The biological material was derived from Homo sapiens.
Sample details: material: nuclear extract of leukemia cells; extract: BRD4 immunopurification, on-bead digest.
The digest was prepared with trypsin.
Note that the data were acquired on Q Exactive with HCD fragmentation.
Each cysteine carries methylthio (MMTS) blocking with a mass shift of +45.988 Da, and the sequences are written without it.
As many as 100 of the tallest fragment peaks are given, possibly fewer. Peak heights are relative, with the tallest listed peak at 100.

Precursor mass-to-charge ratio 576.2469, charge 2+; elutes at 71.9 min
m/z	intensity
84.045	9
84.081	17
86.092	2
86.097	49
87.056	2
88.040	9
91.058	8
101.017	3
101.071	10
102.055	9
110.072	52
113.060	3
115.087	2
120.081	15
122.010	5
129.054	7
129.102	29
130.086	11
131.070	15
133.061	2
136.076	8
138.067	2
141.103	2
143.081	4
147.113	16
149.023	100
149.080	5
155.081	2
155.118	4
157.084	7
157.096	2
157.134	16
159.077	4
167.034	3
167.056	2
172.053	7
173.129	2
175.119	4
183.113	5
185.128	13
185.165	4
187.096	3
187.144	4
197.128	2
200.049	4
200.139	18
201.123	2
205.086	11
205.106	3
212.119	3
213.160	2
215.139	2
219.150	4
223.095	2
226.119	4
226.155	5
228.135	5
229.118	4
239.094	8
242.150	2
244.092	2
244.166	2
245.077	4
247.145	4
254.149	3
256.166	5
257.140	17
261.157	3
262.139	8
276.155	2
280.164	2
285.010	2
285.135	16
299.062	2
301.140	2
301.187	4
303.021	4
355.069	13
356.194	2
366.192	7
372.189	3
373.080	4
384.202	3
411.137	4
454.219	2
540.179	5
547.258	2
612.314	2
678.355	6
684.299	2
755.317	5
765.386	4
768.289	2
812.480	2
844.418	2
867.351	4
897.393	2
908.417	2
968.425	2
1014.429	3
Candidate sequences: {"HFVLDECDK": 0.99}
PTMs: only the fixed ones | Calculated mass: 1150.4787 Da | Error: +0.5 ppm | Bonds covered: 7 of 8 | Neutral mass: 1150.479 Da | Order taken from the database: L4-D5
Assigned peaks:
84.045	Imm-E-18
84.081	Imm-K-17
86.097	Imm-L/I
88.040	Imm-D
102.055	Imm-E
110.072	Imm-H
120.081	Imm-F
129.102	y_1-18
130.086	y_1-17
147.113	y_1
257.140	a_2
262.139	y_2
285.135	b_2
366.192	b_3-18
384.202	b_3
411.137	y_3
540.179	y_4
612.314	b_5
768.289	y_6
867.351	y_7
1014.429	y_8